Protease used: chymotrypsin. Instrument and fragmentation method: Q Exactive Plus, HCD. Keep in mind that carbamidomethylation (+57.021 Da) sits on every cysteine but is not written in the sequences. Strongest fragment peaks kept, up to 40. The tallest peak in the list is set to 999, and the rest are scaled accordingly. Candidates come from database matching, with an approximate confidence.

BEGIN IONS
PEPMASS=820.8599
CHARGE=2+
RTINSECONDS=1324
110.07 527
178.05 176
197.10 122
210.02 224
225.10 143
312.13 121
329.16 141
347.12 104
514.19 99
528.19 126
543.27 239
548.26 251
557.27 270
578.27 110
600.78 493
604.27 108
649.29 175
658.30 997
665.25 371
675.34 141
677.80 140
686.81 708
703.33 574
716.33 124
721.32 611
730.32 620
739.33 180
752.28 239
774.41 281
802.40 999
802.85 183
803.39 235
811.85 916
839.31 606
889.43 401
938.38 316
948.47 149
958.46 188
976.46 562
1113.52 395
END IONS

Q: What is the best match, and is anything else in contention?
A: GRDSSTVVSSHSDGSY
How sure: confident

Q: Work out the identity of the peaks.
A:
528.19: y5
665.25: y6
752.28: y7
839.31: y8
938.38: y9
329.16: b3
604.27: b6
703.33: b7
802.40: b8
889.43: b9
976.46: b10
1113.52: b11
557.27: b11 2+
600.78: b12 2+
658.30: b13 2+
686.81: b14 2+
730.32: b15 2+
197.10: b2-NH3
312.13: b3-NH3
958.46: b10-H2O
548.26: b11-H2O 2+
649.29: b13-H2O 2+
677.80: b14-H2O 2+
721.32: b15-H2O 2+
675.34: a7
774.41: a8
948.47: a10
811.85: p-H2O 2+
225.10: int(SH)
347.12: int(SDGS)
110.07: immonium H

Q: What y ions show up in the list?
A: y5, y6, y7, y8 and y9.

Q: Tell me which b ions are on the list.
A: b3, b6, b7, b8, b9, b10, b11, b12, b13, b14 and b15.